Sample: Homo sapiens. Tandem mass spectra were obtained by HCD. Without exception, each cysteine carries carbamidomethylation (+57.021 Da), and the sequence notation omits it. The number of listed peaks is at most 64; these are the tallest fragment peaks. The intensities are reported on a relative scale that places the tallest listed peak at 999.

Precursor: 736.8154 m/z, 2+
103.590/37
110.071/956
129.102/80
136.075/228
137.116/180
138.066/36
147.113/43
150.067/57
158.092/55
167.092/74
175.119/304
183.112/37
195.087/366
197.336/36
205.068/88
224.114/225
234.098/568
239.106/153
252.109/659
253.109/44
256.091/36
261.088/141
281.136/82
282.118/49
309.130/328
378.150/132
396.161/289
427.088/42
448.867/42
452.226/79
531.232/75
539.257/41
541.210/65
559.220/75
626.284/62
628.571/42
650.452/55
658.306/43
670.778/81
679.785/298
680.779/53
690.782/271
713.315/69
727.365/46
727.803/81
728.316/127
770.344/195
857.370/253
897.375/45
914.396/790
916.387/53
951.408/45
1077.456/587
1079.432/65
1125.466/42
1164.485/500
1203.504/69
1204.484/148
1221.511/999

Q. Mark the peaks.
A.
110.071	imm(H)
136.075	imm(Y)
158.092	y1-NH3
167.092	internal GH-CO
175.119	y1
195.087	internal GH
224.114	a3
234.098	b3-H2O
252.109	b3
281.136	a4
282.118	internal HGS
309.130	b4
378.150	b5-H2O
396.161	b5
452.226	y4
531.232	a6
539.257	y5
541.210	b6-H2O
559.220	b6
626.284	y6
670.778	y14-H2O²⁺
679.785	y14²⁺
713.315	y7
727.803	precursor-H2O²⁺
770.344	y8
857.370	y9
897.375	y10-NH3
914.396	y10
1077.456	y11
1164.485	y12
1203.504	y13-H2O
1204.484	y13-NH3
1221.511	y13

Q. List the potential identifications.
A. GGHGSYGSGSSSGGYR
Confidence in the match: 0.99